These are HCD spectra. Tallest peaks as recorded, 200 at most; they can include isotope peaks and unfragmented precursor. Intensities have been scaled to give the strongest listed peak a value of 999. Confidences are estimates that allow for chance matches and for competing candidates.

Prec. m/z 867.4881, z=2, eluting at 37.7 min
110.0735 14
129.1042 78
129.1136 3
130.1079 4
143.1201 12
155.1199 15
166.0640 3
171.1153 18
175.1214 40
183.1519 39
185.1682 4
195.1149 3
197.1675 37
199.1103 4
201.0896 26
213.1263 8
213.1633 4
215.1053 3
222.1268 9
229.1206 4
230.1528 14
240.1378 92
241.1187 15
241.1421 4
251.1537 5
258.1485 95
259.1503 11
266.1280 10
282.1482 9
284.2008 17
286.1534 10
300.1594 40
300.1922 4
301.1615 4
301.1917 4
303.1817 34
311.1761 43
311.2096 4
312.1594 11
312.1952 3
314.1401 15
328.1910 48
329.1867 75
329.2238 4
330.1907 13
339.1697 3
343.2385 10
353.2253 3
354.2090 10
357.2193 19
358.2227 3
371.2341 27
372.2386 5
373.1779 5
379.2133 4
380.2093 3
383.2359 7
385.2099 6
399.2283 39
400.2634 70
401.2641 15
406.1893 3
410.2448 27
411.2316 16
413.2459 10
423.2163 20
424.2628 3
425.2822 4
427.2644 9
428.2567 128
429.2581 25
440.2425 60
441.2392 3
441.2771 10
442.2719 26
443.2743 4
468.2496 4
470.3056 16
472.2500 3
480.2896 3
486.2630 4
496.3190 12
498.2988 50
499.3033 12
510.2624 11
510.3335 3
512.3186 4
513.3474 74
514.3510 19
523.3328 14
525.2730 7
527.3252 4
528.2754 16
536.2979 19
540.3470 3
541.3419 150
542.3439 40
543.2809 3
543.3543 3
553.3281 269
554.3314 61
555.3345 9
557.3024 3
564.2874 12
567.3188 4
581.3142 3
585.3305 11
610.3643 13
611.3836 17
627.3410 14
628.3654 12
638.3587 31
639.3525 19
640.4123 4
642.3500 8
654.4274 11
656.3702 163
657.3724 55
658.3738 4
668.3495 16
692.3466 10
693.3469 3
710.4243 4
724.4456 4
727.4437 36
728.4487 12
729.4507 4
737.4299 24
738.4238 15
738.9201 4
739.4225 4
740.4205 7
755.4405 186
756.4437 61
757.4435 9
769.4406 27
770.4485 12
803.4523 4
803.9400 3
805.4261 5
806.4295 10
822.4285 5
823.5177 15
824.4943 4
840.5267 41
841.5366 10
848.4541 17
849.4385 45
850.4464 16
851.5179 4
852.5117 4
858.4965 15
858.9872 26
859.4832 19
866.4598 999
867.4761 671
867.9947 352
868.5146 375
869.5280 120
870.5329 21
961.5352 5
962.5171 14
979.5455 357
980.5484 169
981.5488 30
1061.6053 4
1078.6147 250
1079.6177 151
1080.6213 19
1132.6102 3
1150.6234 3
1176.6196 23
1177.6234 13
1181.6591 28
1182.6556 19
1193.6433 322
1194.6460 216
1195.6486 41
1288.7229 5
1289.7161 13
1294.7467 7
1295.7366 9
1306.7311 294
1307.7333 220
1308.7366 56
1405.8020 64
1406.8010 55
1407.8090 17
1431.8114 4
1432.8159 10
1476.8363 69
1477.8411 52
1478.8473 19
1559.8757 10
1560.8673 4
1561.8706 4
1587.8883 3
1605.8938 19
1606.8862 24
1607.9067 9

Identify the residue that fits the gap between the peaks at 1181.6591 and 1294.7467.
Difference 113.0876, in line with leucine or isoleucine (L/I) (residue mass 113.0841).

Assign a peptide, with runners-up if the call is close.
KEAVLDVIPTDIHQR
ID confidence: 99%
Lower-ranked matches: none

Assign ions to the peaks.
110.0735 immonium H; 129.1136 immonium R; 143.1201 internal-AV-28; 171.1153 internal-AV; 175.1214 y1; 185.1682 internal-VL-28; 199.1103 internal-PT; 201.0896 internal-EA; 213.1633 internal-VL; 215.1053 internal-DV; 229.1206 internal-LD; 230.1528 a2; 240.1378 b2-18; 241.1187 b2-17; 241.1421 b2-18 isotope; 251.1537 internal-IH; 258.1485 b2; 259.1503 b2 isotope; 266.1280 internal-HQ; 282.1482 internal-EAV-18; 284.2008 internal-AVL; 286.1534 y2-17; 300.1594 internal-EAV; 301.1615 internal-EAV isotope; 301.1917 a3; 303.1817 y2; 311.1761 b3-18; 312.1594 b3-17; 312.1952 internal-IPT; 314.1401 internal-PTD; 328.1910 internal-VLD; 329.1867 b3; 330.1907 b3 isotope; 379.2133 internal-IHQ; 399.2283 internal-AVLD; 400.2634 a4; 401.2641 a4 isotope; 410.2448 b4-18; 411.2316 b4-17; 413.2459 internal-EAVL; 423.2163 y3-17; 427.2644 internal-VLDV; 428.2567 b4; 429.2581 b4 isotope; 440.2425 y3; 441.2771 internal-LDVI; 513.3474 a5; 514.3510 a5 isotope; 523.3328 b5-18; 536.2979 y4-17; 541.3419 b5; 542.3439 b5 isotope; 553.3281 y4; 554.3314 y4 isotope; 555.3345 y4 2nd isotope; 564.2874 internal-PTDIH; 638.3587 b6-18; 656.3702 b6; 657.3724 b6 isotope; 658.3738 b6 2nd isotope; 692.3466 internal-PTDIHQ; 693.3469 internal-PTDIHQ isotope; 727.4437 a7; 728.4487 a7 isotope; 729.4507 a7 2nd isotope; 737.4299 b7-18; 755.4405 b7; 756.4437 b7 isotope; 757.4435 b7 2nd isotope; 803.4523 y14^2+; 848.4541 y7-18; 849.4385 y7-17; 850.4464 y7-17 isotope; 858.9872 parent-17^2+; 859.4832 parent-17^2+ isotope; 961.5352 y8-18; 962.5171 y8-17; 979.5455 y8; 980.5484 y8 isotope; 981.5488 y8 2nd isotope; 1078.6147 y9; 1079.6177 y9 isotope; 1080.6213 y9 2nd isotope; 1176.6196 y10-17; 1177.6234 y10-17 isotope; 1181.6591 b11; 1182.6556 b11 isotope; 1193.6433 y10; 1194.6460 y10 isotope; 1195.6486 y10 2nd isotope; 1288.7229 y11-18; 1294.7467 b12; 1306.7311 y11; 1307.7333 y11 isotope; 1308.7366 y11 2nd isotope; 1405.8020 y12; 1406.8010 y12 isotope; 1407.8090 y12 2nd isotope; 1431.8114 b13; 1476.8363 y13; 1477.8411 y13 isotope; 1478.8473 y13 2nd isotope; 1559.8757 b14; 1560.8673 b14 isotope; 1561.8706 b14 2nd isotope; 1605.8938 y14; 1606.8862 y14 isotope